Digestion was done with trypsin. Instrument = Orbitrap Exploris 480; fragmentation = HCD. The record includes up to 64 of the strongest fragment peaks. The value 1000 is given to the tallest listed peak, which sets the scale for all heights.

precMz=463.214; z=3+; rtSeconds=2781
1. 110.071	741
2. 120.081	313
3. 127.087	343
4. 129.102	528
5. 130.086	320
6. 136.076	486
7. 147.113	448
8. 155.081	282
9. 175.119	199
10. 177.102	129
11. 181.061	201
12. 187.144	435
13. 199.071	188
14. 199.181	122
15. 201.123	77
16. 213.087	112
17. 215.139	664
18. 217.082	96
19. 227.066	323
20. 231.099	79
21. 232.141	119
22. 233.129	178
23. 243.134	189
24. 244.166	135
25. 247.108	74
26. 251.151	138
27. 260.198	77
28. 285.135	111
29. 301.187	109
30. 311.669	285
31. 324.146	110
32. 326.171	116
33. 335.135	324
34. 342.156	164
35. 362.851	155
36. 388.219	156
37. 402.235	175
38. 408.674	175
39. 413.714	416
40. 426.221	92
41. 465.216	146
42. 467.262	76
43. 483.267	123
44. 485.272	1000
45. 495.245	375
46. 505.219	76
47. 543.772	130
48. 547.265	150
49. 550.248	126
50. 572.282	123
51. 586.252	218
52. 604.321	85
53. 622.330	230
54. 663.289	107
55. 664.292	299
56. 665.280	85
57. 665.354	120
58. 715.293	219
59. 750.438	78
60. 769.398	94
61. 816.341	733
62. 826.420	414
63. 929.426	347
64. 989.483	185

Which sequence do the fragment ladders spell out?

The precursor, m/z 463.214 with charge state 3+, has neutral mass 1386.620 Da.

The y ladder begins at 19.018 (water plus a proton) and is read from the C-terminus:
y1 147.113: +128.095 = K
y2 244.166: +97.053 = P
y3 301.187: +57.021 = G
y4 388.219: +87.032 = S
y5 485.272: +97.053 = P
y6 622.330: +137.058 = H
y7 769.398: +147.068 = F
y8 826.420: +57.022 = G
y9 989.483: +163.063 = Y
From the final y ion to the whole peptide (MH+): 398.14 = unidentified residues

These singly charged ions give only part of the sequence: {398.14}YGFHPSGPK.

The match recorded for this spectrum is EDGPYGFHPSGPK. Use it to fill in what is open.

The gap of 398.14 is EDGP, calculated 398.144.
Whole peptide: calculated 1386.620 Da, measured 1386.620.

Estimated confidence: firm, 99%
Explained peaks:
imm H 110.071
imm F 120.081
int(GP-CO) 127.087
y1-H2O 129.102
y1-NH3 130.086
imm Y 136.076
y1 147.113
int(GP) 155.081
a2 217.082
b2-H2O 227.066
y2 244.166
int(FH) 285.135
y3 301.187
y6++ 311.669
int(GFH) 342.156
y10+++ 362.851
y4 388.219
y8++ 413.714
int(PYGF) 465.216
y5-H2O 467.262
y5 485.272
y9++ 495.245
int(YGFH) 505.219
y10++ 543.772
y11++ 572.282
y6-H2O 604.321
y6 622.330
y7 769.398
y8 826.420
y9 989.483